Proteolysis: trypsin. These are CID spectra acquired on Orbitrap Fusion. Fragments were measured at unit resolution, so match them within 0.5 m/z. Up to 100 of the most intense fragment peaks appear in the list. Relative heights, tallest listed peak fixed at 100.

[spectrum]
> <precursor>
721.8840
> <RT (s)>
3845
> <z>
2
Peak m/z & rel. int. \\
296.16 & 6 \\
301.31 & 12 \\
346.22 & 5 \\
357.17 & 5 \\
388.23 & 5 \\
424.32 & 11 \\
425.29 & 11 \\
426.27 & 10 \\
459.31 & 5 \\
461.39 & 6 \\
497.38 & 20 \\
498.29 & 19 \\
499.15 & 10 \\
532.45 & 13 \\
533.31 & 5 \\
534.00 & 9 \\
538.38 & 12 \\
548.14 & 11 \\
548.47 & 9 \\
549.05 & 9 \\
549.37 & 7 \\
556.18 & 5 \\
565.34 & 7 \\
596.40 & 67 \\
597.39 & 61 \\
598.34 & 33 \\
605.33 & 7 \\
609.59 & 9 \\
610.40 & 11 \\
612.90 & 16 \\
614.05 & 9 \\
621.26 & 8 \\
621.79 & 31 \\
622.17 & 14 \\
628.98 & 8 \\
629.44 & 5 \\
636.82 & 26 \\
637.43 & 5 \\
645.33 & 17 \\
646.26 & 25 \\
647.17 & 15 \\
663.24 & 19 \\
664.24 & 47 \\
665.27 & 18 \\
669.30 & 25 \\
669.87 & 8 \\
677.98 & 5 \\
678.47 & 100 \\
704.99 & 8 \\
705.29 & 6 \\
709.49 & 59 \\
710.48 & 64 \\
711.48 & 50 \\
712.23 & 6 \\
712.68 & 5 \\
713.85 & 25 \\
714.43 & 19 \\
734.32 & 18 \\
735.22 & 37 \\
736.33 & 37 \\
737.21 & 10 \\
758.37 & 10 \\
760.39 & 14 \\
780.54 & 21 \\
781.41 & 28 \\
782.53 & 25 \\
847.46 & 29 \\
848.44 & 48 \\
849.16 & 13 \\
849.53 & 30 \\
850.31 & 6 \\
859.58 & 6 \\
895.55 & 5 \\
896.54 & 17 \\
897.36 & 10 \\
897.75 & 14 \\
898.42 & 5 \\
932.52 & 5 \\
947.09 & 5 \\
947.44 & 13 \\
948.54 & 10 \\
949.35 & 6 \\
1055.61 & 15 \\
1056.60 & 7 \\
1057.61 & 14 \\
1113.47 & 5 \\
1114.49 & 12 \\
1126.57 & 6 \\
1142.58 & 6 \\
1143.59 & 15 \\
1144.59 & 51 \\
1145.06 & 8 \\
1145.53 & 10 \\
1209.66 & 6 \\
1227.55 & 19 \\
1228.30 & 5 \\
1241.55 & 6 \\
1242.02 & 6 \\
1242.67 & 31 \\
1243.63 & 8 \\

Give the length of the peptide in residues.
A total of 14 residues.

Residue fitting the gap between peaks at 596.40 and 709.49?
The step is 113.09; leucine or isoleucine (L/I) has residue mass 113.08 and matches it.

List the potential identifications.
{"TAKPVVIADC(+57.02)GQLA": 0.99}

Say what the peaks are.
b3 301.31, y4 388.23, b5 497.38, y5 548.14, b6 596.40, y6-H2O 645.33, y6-NH3 646.26, y6 663.24, b7 709.49, y7 734.32, b8 780.54, y8 847.46, b9 895.55, b10 1055.61, b10 13C 1056.60, y11 1142.58

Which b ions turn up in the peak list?
b3, b5, b6, b7, b8, b9 and b10.